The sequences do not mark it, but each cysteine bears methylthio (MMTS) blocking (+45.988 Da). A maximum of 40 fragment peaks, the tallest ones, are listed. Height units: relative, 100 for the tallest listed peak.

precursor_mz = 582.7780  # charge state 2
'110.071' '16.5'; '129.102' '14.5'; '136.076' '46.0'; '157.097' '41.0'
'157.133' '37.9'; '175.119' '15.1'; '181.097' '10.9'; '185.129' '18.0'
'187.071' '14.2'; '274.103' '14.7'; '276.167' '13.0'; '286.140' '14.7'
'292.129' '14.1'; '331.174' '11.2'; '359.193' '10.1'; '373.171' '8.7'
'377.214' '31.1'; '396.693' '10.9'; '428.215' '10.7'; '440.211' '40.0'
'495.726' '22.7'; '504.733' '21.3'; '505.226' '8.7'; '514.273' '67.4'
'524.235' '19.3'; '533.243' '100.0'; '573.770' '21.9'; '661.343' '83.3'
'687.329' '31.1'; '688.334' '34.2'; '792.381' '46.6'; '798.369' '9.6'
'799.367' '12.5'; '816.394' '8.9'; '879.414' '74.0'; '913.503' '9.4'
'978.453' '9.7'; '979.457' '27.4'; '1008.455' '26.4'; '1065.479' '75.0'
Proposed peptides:
- VGESMFHTTR [99%]
Modifications: none | Chemical formula: C49H77N15O16S | Calculated mass: 1163.5393 Da | Error: +1.8 ppm | Intensity explained: 73% | Bonds covered: 9 of 9 | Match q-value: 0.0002
Assigned peaks: 110.071 is Imm-H, 129.102 is a(2), 157.097 is b(2), 175.119 is y(1), 187.071 is internal-GE, 274.103 is internal-GES, 276.167 is y(2), 286.140 is b(3), 331.174 is y(5)++, 373.171 is b(4), 377.214 is y(3), 396.693 is y(6)++, 440.211 is y(7)++, 495.726 is b(9)++, 504.733 is y(8)++, 514.273 is y(4), 524.235 is y(9)-H2O++, 533.243 is y(9)++, 573.770 is parent-H2O++, 661.343 is y(5), 792.381 is y(6), 879.414 is y(7), 1008.455 is y(8), 1065.479 is y(9)

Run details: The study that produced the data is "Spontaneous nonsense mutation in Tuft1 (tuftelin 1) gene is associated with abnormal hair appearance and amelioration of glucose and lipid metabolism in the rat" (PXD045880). Sampled organism(s): Rattus norvegicus. Experimental condition: strain: BXH6 recombinant inbred; material: liver; genotype: Tuft1 nonsense mutant. Digestion protease: trypsin. Fragmentation was carried out by HCD, with Orbitrap Exploris 480 as the instrument.